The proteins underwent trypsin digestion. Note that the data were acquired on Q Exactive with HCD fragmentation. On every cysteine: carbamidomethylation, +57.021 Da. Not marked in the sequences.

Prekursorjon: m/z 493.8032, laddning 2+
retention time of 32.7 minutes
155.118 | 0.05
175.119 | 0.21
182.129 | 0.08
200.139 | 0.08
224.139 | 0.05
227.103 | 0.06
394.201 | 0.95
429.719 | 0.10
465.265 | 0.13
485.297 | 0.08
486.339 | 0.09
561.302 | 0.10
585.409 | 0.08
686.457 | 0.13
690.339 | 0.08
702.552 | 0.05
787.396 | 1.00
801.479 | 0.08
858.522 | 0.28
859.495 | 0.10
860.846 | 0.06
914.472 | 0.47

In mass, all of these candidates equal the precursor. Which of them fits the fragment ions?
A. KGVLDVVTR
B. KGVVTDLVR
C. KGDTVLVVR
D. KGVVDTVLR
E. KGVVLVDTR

C fits best.

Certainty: near certain, 99%
Fragment matches: y1 (175.12), y6 (686.46), y4 (486.34), y7 (801.48), y5 (585.41)